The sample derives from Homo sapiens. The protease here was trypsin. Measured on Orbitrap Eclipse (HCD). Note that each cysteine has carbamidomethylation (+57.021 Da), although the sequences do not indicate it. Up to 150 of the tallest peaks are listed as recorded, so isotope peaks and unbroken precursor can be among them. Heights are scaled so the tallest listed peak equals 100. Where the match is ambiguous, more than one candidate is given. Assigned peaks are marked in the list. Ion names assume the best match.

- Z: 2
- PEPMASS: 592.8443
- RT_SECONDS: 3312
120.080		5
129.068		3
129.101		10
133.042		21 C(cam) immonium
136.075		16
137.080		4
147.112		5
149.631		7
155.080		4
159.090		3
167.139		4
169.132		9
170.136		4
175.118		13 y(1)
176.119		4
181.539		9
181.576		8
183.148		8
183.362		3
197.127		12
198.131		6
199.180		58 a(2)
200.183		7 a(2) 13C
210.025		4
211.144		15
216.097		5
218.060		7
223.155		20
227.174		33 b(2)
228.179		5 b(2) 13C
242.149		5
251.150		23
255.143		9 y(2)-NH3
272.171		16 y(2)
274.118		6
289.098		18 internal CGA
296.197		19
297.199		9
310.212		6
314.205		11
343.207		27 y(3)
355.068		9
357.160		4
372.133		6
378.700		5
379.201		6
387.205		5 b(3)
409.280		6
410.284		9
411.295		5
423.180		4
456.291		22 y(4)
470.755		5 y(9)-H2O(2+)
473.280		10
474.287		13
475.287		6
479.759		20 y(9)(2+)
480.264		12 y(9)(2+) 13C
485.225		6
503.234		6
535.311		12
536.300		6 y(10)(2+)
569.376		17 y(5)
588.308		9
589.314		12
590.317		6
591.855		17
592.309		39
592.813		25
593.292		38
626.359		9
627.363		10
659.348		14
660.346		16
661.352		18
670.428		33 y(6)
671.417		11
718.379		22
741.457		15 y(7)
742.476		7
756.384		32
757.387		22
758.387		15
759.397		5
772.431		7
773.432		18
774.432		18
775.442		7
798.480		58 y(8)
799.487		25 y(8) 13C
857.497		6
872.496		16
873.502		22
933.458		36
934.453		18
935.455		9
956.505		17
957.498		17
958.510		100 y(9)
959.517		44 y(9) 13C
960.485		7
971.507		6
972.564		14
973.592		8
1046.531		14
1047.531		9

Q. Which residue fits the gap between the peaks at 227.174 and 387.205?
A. The spacing comes out at 160.031. That corresponds to cysteine (C) with carbamidomethylation, residue mass 160.031.

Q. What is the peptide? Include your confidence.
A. LLCGATLIAPR
Match probability: 99%

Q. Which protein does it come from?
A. Kallikrein-11 (KLK11, Q9UBX7), residues 77 to 87.